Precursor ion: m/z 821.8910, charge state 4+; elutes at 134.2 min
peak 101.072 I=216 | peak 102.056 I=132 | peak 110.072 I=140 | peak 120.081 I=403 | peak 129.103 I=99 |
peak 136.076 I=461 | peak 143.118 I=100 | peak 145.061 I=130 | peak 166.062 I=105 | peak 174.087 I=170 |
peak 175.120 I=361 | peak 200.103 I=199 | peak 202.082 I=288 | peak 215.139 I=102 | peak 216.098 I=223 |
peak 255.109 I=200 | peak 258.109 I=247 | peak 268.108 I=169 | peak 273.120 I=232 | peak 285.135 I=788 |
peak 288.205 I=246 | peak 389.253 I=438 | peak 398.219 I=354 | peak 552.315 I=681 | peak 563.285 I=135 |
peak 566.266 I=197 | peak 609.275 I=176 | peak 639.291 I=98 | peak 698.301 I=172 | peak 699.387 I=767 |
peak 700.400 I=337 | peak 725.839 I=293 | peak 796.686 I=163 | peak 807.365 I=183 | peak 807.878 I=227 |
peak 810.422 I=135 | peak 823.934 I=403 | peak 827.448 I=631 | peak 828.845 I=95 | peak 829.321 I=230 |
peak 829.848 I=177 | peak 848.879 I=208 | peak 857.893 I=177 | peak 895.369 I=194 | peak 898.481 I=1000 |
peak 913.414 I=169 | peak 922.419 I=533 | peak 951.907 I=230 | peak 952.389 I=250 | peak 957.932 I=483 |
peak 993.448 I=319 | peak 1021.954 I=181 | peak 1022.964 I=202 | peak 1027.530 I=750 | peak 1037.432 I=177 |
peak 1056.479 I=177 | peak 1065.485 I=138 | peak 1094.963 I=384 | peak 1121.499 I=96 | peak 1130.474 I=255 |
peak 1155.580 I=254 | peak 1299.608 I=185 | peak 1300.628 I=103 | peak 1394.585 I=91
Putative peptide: FHIGSN[Deamidated]ALNHTEQYTEAAGSQEAQFYTLR (prob. 0.55); alternatively FHIGSNALN[Deamidated]HTEQYTEAAGSQEAQFYTLR (prob. 0.25); alternatively FHIGSNALNHTEQ[Deamidated]YTEAAGSQEAQFYTLR (prob. 0.15)
The site of the modification is ambiguous.
Species: Homo sapiens; Measured neutral mass: 3283.535 Da
Labelled peaks, assuming the first:
ion	m/z
y1	175.120
y2	288.205
y3	389.253
y4	552.315
y5	699.387
y6	827.448
y7	898.481
y8	1027.530
y9	1155.580
y11	1299.608
b2	285.135
b3	398.219
b13²⁺	725.839
b14²⁺	807.365
b15²⁺	857.893
b16²⁺	922.419
b17²⁺	957.932
b18²⁺	993.448
b19²⁺	1021.954
b20²⁺	1065.485
y6-NH3	810.422
b6-H2O	639.291
b15-H2O²⁺	848.879
b16-H2O²⁺	913.414
b20-H2O²⁺	1056.479
internal GS	145.061
internal AQ	200.103
internal TL	215.139
internal SQ	216.098
internal GSQ-H2O	255.109
internal EQ	258.109
internal GSQ	273.120
immonium Q	101.072
immonium E	102.056
immonium H	110.072
immonium F	120.081
immonium Y	136.076

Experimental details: The sample material stems from Homo sapiens. The sample: material: prostate tissue (FFPE radical prostatectomy); extract: whole cell protein extract, SAX fractionated; method: Super-SILAC spike-in reference, Q Exactive. Spectra were acquired by HCD fragmentation.